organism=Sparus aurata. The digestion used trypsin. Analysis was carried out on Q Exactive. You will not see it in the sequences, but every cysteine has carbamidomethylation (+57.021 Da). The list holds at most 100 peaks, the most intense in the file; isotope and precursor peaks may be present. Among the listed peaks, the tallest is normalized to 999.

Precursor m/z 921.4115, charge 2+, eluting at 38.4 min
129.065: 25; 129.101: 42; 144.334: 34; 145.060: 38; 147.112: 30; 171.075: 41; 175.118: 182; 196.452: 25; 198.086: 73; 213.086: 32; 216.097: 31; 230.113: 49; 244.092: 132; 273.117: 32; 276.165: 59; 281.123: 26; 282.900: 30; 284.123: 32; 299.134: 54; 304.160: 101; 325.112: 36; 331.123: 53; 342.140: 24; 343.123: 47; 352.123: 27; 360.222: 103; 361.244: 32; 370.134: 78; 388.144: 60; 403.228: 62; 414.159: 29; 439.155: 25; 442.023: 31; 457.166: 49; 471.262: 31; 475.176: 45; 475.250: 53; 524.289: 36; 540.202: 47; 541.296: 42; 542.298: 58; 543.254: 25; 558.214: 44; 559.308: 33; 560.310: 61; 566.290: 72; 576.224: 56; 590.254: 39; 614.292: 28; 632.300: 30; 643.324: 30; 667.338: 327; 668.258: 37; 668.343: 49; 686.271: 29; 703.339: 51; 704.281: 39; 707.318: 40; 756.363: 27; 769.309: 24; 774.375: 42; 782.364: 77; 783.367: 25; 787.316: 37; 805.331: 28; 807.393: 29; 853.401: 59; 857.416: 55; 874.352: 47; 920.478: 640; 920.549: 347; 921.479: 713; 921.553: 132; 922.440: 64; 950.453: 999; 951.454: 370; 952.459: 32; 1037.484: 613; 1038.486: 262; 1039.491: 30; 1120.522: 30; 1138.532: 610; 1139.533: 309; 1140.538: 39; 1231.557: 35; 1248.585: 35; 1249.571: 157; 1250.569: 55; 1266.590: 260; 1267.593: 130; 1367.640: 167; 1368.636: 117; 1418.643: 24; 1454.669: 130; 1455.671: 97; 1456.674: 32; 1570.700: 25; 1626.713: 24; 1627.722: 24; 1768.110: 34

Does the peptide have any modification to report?
No, nothing to report.

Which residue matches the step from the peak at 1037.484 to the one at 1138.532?
Subtraction gives 101.048, which matches the residue mass of threonine (T) (101.048).

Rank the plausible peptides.
GSAGDSTQTSPADTYVER
Match confidence: 99%

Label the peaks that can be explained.
129.07 [int. AG], 145.06 [b2], 175.12 [y1], 198.09 [b3-H2O], 216.10 [b3], 230.11 [int. TQ], 244.09 [int. AGD], 273.12 [b4], 284.12 [int. PAD], 304.16 [y2], 331.12 [int. SAGD], 370.13 [b5-H2O], 388.14 [b5], 403.23 [y3], 457.17 [b6-H2O], 475.18 [b6], 558.21 [b7-H2O], 566.29 [y4], 576.22 [b7], 667.34 [y5], 668.34 [y5 isotope], 686.27 [b8-H2O], 704.28 [b8], 782.36 [y6], 783.37 [y6 isotope], 787.32 [b9-H2O], 805.33 [b9], 853.40 [y7], 874.35 [b10-H2O], 950.45 [y8], 951.45 [y8 isotope], 952.46 [y8 2nd isotope], 1037.48 [y9], 1038.49 [y9 isotope], 1039.49 [y9 2nd isotope], 1120.52 [y10-H2O], 1138.53 [y10], 1139.53 [y10 isotope], 1140.54 [y10 2nd isotope], 1248.59 [y11-H2O], 1249.57 [y11-NH3], 1250.57 [y11-NH3 isotope], 1266.59 [y11], 1267.59 [y11 isotope], 1367.64 [y12], 1368.64 [y12 isotope], 1454.67 [y13], 1455.67 [y13 isotope], 1456.67 [y13 2nd isotope], 1626.71 [y15], 1627.72 [y15 isotope]